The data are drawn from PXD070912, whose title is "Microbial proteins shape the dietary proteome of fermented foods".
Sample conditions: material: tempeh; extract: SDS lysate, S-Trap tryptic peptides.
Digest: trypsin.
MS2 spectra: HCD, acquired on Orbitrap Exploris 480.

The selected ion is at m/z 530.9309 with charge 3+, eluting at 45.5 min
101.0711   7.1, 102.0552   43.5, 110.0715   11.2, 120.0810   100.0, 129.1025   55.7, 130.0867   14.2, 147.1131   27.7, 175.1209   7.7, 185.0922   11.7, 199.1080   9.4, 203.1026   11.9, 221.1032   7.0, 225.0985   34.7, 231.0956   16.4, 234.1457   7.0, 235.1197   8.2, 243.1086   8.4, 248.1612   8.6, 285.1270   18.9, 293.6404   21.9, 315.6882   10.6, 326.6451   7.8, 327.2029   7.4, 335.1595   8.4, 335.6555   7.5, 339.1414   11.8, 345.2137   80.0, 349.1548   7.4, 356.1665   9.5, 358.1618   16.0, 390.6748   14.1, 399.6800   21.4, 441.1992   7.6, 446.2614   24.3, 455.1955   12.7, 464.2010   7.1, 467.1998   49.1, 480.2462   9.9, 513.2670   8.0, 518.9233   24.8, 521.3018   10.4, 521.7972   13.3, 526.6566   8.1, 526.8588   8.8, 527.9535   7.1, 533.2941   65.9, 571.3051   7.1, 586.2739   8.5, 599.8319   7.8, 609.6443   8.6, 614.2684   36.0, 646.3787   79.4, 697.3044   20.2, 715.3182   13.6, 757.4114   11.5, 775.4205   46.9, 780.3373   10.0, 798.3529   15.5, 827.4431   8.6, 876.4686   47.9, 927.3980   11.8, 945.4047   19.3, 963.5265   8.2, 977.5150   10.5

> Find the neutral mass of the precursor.
The calculation (m/z − 1.00728) × 3 returns 1589.771 Da.

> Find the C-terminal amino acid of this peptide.
Lysine [K].

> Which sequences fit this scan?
{"SHNQFTTELSTPTK": 0.99}

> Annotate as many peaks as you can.
147.11 y1, 248.16 y2, 345.21 y3, 446.26 y4, 533.29 y5, 646.38 y6, 775.42 y7, 876.47 y8, 977.52 y9, 225.10 b2, 339.14 b3, 467.20 b4, 614.27 b5, 715.32 b6, 358.16 b6^2, 945.40 b8, 129.10 y1-H2O, 130.09 y1-NH3, 327.20 y3-H2O, 757.41 y7-H2O, 697.30 b6-H2O, 349.15 b6-H2O^2, 798.35 b7-H2O, 399.68 b7-H2O^2, 927.40 b8-H2O, 464.20 b8-H2O^2, 586.27 a5, 185.09 int(TT-H2O), 199.11 int(TP), 203.10 int(TT), 231.10 int(TE), 243.11 int(NQ), 101.07 Imm-Q, 102.06 Imm-E, 110.07 Imm-H, 120.08 Imm-F

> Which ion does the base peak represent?
What appears at m/z 120.0810 is Imm-F, namely the immonium ion of phenylalanine.